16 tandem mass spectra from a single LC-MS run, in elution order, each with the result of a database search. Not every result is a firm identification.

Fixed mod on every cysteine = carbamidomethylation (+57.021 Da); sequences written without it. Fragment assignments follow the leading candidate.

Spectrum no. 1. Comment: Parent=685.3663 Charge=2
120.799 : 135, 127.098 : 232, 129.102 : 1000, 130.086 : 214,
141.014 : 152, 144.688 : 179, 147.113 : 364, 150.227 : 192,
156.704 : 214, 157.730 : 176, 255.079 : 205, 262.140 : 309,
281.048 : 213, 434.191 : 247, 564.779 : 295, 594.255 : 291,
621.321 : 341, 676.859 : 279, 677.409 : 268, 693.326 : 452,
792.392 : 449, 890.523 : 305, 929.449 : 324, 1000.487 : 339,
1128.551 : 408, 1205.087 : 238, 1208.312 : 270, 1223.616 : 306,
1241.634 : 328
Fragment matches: 129.102 (y1-H2O) | 130.086 (y1-NH3) | 147.113 (y1) | 262.140 (y2) | 564.779 (y11 2+) | 594.255 (y5) | 621.321 (y12 2+) | 676.859 (p-NH3 2+) | 677.409 (b7) | 693.326 (y6) | 792.392 (y7) | 890.523 (b9) | 929.449 (y8) | 1000.487 (y9) | 1128.551 (y11) | 1223.616 (b12) | 1241.634 (y12)
Top candidate: KLGAAHVVNSMDK [very strong, 99%]
Modifications: none | Error: -0.2 ppm | Protein: alcohol dehydrogenase (Fjoh_4167, A5FC99) | Location: 210-222

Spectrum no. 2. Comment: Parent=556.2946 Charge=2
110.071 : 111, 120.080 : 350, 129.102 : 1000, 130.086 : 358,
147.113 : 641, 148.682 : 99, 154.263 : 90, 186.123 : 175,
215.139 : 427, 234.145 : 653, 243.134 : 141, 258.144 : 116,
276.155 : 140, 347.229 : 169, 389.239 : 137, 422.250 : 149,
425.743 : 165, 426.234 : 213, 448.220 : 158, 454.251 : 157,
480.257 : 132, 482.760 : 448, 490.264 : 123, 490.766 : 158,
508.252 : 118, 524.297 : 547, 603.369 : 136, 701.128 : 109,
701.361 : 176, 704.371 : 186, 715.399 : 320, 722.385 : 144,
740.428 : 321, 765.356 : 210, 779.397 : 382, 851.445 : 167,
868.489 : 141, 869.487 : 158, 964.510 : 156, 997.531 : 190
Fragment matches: 120.080 (imm F) | 129.102 (y1-H2O) | 130.086 (y1-NH3) | 147.113 (y1) | 234.145 (y2) | 347.229 (y3) | 422.250 (y8-CH4SO 2+) | 448.220 (b4) | 454.251 (y8 2+) | 482.760 (y9 2+) | 524.297 (p-CH4SO 2+) | 701.361 (b7-CH4SO) | 715.399 (y7-CH4SO) | 765.356 (b7) | 779.397 (y7) | 964.510 (y9)
Top candidate: FGKDM[+15.9949]GLISK [very strong, 99%]
Modifications: oxidation on M5 | Error: +0.3 ppm | Protein: Isoleucine--tRNA ligase (ileS, A5FM29) | Location: 976-985

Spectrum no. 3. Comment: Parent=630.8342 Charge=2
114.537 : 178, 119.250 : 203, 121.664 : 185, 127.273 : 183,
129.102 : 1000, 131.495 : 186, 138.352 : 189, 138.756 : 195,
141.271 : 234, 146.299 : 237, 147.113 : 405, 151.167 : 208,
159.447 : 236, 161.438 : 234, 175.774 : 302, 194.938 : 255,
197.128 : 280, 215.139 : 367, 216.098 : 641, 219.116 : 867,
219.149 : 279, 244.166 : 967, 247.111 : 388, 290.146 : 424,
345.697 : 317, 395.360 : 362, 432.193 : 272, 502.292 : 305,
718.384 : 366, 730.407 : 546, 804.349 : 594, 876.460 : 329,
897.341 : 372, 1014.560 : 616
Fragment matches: 129.102 (y1-H2O) | 147.113 (y1) | 219.116 (a2) | 244.166 (y2) | 247.111 (b2) | 432.193 (b4) | 730.407 (y7) | 1014.560 (y10)
Top candidate: M[+15.9949]VNAVSNSVVPK [strong, 90%]
Modifications: oxidation on M1 | Error: -0.4 ppm | Protein: Propionyl-CoA carboxylase (Fjoh_2546, A5FGV0) | Location: 403-414

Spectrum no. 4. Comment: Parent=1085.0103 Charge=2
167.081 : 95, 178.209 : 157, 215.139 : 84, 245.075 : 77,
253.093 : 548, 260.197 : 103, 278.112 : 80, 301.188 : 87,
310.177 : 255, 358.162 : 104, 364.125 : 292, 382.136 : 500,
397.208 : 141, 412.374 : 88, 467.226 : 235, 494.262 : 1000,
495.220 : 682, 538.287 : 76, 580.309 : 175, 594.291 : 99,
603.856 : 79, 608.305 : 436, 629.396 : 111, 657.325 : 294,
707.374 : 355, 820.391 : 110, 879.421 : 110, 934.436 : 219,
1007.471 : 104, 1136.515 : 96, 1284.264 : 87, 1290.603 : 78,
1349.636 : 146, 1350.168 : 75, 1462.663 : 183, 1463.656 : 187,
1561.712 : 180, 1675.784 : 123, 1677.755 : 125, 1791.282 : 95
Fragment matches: 245.075 (DE internal) | 253.093 (b2) | 278.112 (NY internal) | 310.177 (y2) | 358.162 (DEI internal) | 364.125 (b3-H2O) | 382.136 (b3) | 397.208 (y3) | 467.226 (a4) | 494.262 (y4) | 495.220 (b4) | 580.309 (a5) | 608.305 (b5) | 657.325 (y5) | 707.374 (b6) | 820.391 (y6) | 879.421 (b8) | 934.436 (y7) | 1136.515 (b10) | 1290.603 (y10) | 1349.636 (b12) | 1462.663 (y12) | 1463.656 (y12 iso1) | 1561.712 (y13)
Top candidate: HDEIIVGDQEVNYYPSYK [very strong, 99%]
Modifications: none | Error: -0.1 ppm | Protein: VWFA domain-containing protein (Fjoh_2058, A5FI82) | Location: 1315-1332

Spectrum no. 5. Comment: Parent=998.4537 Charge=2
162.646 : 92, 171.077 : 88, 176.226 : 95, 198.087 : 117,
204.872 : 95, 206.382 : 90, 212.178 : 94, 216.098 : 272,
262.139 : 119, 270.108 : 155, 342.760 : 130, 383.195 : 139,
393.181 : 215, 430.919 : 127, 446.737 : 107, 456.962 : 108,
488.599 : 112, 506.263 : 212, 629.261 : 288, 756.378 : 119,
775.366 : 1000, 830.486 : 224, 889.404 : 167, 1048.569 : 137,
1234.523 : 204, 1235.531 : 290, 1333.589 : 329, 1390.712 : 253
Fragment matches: 198.087 (NT-H2O internal) | 216.098 (NT internal) | 262.139 (y2) | 270.108 (PGD internal) | 383.195 (PGDL internal) | 393.181 (y3) | 506.263 (y4) | 629.261 (PGDLMD internal) | 775.366 (y7) | 889.404 (y8) | 1234.523 (y11) | 1235.531 (y11 iso1) | 1333.589 (y12)
Top candidate: AVNTNYVDETNPGDLMDK [strong, 90%]
Modifications: none | Error: +1.9 ppm | Protein: Carboxyl-terminal processing peptidase-3 (Fjoh_0972, A5FLB4) | Location: 45-62

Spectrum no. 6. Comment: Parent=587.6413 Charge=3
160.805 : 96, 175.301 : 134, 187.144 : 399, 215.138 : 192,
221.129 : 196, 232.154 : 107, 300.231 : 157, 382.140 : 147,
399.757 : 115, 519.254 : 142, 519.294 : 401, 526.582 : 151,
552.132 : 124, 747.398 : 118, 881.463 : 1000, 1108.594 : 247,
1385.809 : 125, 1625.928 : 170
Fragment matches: 187.144 (a2) | 215.138 (b2) | 519.294 (y4) | 881.463 (y7) | 1108.594 (y9)
Top candidate: ITFSGFNLPQHPQFK [strong, 90%]
Modifications: none | Error: -1.4 ppm | Protein: VWFA domain-containing protein (Fjoh_2058, A5FI82) | Location: 1228-1242

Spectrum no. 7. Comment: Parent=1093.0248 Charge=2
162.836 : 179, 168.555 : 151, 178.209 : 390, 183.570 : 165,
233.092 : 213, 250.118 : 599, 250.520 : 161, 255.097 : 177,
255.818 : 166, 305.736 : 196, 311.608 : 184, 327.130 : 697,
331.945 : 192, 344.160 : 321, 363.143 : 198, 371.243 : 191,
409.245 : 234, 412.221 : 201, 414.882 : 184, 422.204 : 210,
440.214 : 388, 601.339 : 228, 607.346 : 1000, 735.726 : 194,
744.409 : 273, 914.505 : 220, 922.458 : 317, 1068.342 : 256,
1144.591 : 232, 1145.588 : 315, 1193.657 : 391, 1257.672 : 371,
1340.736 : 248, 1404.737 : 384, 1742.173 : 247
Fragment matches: 250.118 (a2) | 327.130 (PDN internal) | 409.245 (y3) | 440.214 (PDNI internal) | 607.346 (y5) | 744.409 (y6) | 914.505 (y8) | 1257.672 (y11-CH4SO) | 1404.737 (y12-CH4SO)
Top candidate: NYPDNIFLM[+15.9949]M[+15.9949]GLHPTYVK [weak, 60%]

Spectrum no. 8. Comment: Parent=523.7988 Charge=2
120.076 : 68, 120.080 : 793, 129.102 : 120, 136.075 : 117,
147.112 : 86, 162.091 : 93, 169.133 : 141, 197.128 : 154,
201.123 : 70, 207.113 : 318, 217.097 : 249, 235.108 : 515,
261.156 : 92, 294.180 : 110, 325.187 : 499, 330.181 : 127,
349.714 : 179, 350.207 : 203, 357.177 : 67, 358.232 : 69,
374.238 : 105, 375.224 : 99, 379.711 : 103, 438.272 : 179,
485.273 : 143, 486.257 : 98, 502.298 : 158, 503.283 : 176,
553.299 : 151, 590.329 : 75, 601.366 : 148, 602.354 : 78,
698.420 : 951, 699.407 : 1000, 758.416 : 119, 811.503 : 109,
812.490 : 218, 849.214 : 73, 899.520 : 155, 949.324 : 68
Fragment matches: 129.102 (y1-H2O) | 136.075 (imm Y) | 147.112 (y1) | 207.113 (a2) | 217.097 (b2-H2O) | 235.108 (b2) | 325.187 (LPN internal) | 330.181 (b3-H2O) | 350.207 (y6 2+) | 375.224 (y3) | 438.272 (LPNL internal) | 553.299 (PNLID internal) | 602.354 (y5) | 699.407 (y6) | 812.490 (y7)
Top candidate: YALPNLIDK [very strong, 98%]
Modifications: none | Error: +2.1 ppm | Protein: Peptidase U49-like protein (Fjoh_3032, A5FFH2) | Location: 96-104
Likely interfering peptide: FSLPVQLNK, charge 2, m/z 523.31; its peaks: 261.156 (y2) | 374.238 (y3) | 502.298 (y4) | 601.366 (y5) | 698.420 (y6) | 811.503 (y7)

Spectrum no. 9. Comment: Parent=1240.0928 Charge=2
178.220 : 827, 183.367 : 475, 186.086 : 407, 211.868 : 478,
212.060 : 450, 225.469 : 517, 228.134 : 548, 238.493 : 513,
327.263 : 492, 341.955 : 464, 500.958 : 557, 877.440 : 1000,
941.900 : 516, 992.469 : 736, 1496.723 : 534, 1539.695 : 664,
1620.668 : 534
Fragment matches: 228.134 (b2) | 877.440 (y7) | 992.469 (y8) | 1539.695 (y13)
Top candidate: VQASSPAWISPAEYDTLWNSEK [weak, 60%]

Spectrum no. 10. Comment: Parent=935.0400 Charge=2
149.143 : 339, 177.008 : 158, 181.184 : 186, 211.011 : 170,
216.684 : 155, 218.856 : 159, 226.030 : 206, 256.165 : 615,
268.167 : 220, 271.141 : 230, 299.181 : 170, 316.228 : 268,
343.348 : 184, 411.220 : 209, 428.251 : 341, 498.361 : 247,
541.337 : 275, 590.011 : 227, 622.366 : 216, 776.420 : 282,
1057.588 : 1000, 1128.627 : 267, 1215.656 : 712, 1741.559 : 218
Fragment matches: 256.165 (b3) | 541.337 (b6) | 776.420 (y7) | 1057.588 (y10) | 1128.627 (y11) | 1215.656 (y12)
Top candidate: IAALTAISAPIANAETLTK [strong, 90%]
Modifications: none | Error: +1.9 ppm | Protein: Elongation factor Ts (tsf, A5FJI4) | Location: 158-176

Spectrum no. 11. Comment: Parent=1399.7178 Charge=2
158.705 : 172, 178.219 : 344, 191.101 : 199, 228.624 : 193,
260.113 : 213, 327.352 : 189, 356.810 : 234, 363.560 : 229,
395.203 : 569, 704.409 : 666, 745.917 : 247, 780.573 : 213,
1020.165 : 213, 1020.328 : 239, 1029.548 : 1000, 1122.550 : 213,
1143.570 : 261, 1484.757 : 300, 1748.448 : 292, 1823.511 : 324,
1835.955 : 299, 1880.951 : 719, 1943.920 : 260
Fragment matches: 395.203 (y3) | 704.409 (y6) | 1029.548 (y9) | 1484.757 (y13) | 1880.951 (y17)
Top candidate: AAGIQYNLSPLADINNNPNNPVIGYR [weak, 60%]

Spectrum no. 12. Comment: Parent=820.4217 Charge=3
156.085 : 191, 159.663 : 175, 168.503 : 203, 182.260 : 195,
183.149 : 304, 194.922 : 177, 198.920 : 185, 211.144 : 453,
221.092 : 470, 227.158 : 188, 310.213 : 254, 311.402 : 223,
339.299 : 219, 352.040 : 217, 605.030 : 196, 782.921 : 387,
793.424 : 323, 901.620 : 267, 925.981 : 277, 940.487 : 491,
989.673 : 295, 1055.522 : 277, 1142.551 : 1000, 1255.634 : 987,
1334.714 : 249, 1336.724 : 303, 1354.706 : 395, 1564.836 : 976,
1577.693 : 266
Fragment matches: 183.149 (LP-CO internal) | 211.144 (LP internal) | 221.092 (b2) | 310.213 (PLV internal) | 782.921 (y13 2+) | 793.424 (y6) | 940.487 (y7) | 1055.522 (y8) | 1142.551 (y9) | 1255.634 (y10) | 1354.706 (y11) | 1564.836 (y13)
Top candidate: YGNTTSGTLPLVLSDFENQFKK [strong, 90%]
Modifications: none | Error: +2.1 ppm | Protein: Beta-ketoacyl-[acyl-carrier-protein] synthase III (fabH, A5FM89) | Location: 284-305

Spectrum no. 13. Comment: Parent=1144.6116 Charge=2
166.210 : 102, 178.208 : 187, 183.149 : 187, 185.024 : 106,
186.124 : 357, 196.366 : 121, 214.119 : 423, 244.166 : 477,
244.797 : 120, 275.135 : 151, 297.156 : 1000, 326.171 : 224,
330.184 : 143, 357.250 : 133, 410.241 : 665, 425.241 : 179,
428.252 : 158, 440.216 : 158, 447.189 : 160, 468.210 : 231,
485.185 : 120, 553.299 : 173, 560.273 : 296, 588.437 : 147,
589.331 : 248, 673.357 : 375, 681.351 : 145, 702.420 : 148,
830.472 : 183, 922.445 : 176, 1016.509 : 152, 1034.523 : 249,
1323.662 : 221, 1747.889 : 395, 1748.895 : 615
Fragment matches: 186.124 (a2) | 214.119 (b2) | 297.156 (b3-H2O) | 326.171 (PLD internal) | 410.241 (b4-H2O) | 425.241 (PLDV internal) | 428.252 (b4) | 589.331 (y5) | 702.420 (y6) | 830.472 (y7) | 1323.662 (y11) | 1747.889 (y15) | 1748.895 (y15 iso1)
Top candidate: NVTLLPLDVTNYDQIQNTVK [strong, 90%]
Modifications: none | Error: +1.2 ppm | Protein: Short-chain dehydrogenase/reductase SDR (Fjoh_1309, A5FKC8) | Location: 46-65

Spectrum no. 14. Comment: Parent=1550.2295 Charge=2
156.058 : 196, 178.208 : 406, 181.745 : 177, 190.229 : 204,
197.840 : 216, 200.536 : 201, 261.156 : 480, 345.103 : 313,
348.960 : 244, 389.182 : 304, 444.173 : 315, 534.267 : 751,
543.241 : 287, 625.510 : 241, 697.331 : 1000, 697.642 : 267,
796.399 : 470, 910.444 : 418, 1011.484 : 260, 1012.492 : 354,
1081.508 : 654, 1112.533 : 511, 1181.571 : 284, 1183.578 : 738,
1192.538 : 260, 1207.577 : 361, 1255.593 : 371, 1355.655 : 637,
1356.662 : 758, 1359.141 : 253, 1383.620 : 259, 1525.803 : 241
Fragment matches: 261.156 (y2) | 345.103 (DDN internal) | 444.173 (b4) | 534.267 (y4) | 697.331 (y5) | 796.399 (y6) | 910.444 (y7) | 1011.484 (y8) | 1112.533 (y9) | 1183.578 (y10) | 1355.655 (y12) | 1356.662 (y12 iso1) | 1383.620 (b12-H2O)
Top candidate: VDDNLSAFTFYQM[+15.9949]PVTAATTNVYSWNK [strong, 90%]
Modifications: oxidation on M13 | Error: +3.6 ppm | Protein: RagB/SusD domain protein (Fjoh_4815, A5FAF6) | Location: 84-110

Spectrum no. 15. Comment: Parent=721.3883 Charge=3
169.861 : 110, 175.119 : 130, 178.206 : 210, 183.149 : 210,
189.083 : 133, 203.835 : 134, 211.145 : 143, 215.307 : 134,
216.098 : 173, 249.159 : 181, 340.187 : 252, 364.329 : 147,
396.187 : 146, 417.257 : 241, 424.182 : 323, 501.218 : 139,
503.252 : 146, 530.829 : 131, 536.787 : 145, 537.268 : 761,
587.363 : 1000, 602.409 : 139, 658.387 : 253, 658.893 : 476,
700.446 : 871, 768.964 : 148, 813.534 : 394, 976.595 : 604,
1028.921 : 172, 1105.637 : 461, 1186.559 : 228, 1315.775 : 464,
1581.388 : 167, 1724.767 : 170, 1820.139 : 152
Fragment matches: 175.119 (y1) | 183.149 (PI-CO internal) | 211.145 (PI internal) | 216.098 (TN internal) | 340.187 (EPI internal) | 417.257 (y4) | 424.182 (b4-H2O) | 503.252 (LYEP internal) | 537.268 (b5-H2O) | 587.363 (y6) | 658.387 (y12 2+) | 700.446 (y7) | 813.534 (y8) | 976.595 (y9) | 1105.637 (y10) | 1186.559 (b10) | 1315.775 (y12)
Top candidate: EPTNLYEPIEYILGLGGKR [strong, 90%]
Modifications: none | Error: +0.5 ppm | Protein: Polyprenyl synthetase (Fjoh_1263, A5FKH2) | Location: 23-41

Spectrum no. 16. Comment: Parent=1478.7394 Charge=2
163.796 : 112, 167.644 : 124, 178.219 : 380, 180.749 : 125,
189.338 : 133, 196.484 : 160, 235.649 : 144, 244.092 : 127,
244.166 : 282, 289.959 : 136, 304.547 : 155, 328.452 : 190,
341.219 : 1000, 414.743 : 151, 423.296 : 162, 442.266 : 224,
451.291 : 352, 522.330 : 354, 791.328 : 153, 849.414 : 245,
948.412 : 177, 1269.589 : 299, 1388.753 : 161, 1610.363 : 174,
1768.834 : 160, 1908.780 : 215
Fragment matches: 244.166 (y2) | 341.219 (y3) | 442.266 (y4) | 849.414 (y7) | 1269.589 (y11) | 1768.834 (y16)
Top candidate: ITSINGTFILQGSNQITFGDFEMTPPK [weak, 60%]

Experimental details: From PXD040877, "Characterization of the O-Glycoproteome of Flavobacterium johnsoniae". Sample source (organism): Flavobacterium johnsoniae UW101. Sample conditions: strain: UW101; extract: SDS-PAGE gel bands, trypsin digest. Digestion: trypsin. Spectra were acquired on Orbitrap Fusion Lumos.